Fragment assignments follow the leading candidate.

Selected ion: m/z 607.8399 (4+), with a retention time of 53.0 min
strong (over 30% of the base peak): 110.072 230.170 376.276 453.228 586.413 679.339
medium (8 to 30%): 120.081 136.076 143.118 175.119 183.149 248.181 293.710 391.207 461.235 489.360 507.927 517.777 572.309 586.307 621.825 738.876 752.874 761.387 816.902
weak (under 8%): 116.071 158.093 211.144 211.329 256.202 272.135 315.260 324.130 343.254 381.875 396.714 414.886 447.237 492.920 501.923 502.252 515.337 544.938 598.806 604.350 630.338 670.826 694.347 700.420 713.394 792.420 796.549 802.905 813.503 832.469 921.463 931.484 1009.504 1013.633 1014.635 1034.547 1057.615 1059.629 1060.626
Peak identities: 586.413 -> y3, 679.339 -> b9(2+), 376.276 -> y1, 453.228 -> b9(3+), 230.170 -> cleaved tag, 110.072 -> immonium H, 120.081 -> immonium F, 183.149 -> internal PL-28, 586.307 -> b7(2+), 517.777 -> b6(2+), 489.360 -> y2, 461.235 -> b5(2+), 752.874 -> b10(2+), 816.902 -> b11(2+), 136.076 -> immonium Y, 391.207 -> b7(3+), 293.710 -> y3(2+), 621.825 -> b8(2+), 544.938 -> b11(3+), 211.144 -> internal PL, 921.463 -> b5, 502.252 -> b10(3+), 670.826 -> b9-17(2+), 796.549 -> y5, 792.420 -> b4, 272.135 -> internal RD, 1034.547 -> b6, 396.714 -> b4(2+), 414.886 -> b8(3+), 324.130 -> internal HAD
First choice: (+229.16)-QYRDEIHADFQPLPIK(+229.16) (99%)
Elemental formula: C106[13C]8H176N26[15N]2O30
Calculated monoisotopic mass: 2427.3316 Da
Mass error: -0.5 ppm
Share of listed intensity explained: 73%
Bond coverage: 11 of 15
Protein match: arsenite-transporting ATPase (Synpcc7942_1259, Q31NT0)
Location: 268-283
Observed mass: 2427.330 Da
Order not shown by the fragments: Q1-D4, P12-L13

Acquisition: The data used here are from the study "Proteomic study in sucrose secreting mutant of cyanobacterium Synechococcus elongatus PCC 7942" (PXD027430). In terms of species, the sample is from Synechococcus elongatus PCC 7942 = FACHB-805. Experimental condition: strain: PCC 7942. enzyme=trypsin. MS instrument: Q Exactive HF.